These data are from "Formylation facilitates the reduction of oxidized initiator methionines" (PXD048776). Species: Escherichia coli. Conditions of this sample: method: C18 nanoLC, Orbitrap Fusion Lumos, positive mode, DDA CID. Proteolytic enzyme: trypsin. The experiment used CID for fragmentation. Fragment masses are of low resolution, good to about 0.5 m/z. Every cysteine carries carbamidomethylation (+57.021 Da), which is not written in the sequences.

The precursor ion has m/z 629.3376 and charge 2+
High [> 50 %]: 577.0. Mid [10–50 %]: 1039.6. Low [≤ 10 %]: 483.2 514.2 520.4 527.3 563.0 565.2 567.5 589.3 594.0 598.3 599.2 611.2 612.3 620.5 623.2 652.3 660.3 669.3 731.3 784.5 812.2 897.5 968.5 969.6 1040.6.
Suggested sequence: LLDNAAADLAAIS (confidence 0.99)
Modified residues: none | Mass error: -0.5 ppm | Explained intensity: 20% | Bond coverage: 4 of 12 | Neutral mass: 1256.661 Da | Peptide ends: one end was not made by the enzyme | Stretches of unproven order: L1-A6, D8-A10, I12-S13
Annotated peaks: [(589.3, "y6"), (598.3, "b6"), (620.5, "parent-H2O^2"), (968.5, "b10"), (969.6, "b10+i"), (1039.6, "b11"), (1040.6, "b11+i")]